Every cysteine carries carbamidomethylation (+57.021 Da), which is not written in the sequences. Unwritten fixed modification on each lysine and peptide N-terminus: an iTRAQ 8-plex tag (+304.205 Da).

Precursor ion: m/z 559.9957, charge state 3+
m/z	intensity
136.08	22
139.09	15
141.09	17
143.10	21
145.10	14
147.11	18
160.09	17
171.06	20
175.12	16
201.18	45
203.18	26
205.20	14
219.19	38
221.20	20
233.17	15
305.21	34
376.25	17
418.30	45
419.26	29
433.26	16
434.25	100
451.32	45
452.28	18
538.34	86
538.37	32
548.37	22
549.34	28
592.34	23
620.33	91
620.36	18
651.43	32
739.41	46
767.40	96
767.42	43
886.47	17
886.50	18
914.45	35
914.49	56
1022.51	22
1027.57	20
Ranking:
  EWFFLISK - 60%
  EWFFLLSK - 40%
Leucine and isoleucine cannot be told apart here.
Fragment annotation (top candidate): b1 at 434.25 | b3 at 767.40 | b2 at 620.33 | y2 at 538.34 | b4 at 914.49 | a3 at 739.41 | y1 at 451.32 | whole tag at 305.21 | y3 at 651.43 | a2 at 592.34 | b5 at 1027.57 | a4 at 886.47

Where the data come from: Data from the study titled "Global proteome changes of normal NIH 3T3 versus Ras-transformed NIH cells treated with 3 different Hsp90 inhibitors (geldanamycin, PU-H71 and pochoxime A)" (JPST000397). The biological source of the sample is Mus musculus. The sample: material: cultured fibroblast cells; time: 24 h treatment; medium: DMEM with 10% fetal bovine serum; mixed in run: normal NIH-3T3 and Ras-transformed NIH-3T3 cells treated with vehicle (DMSO), geldanamycin, PU-H71 or pochoxime A. enzyme=trypsin. Which instrument? TripleTOF 5600.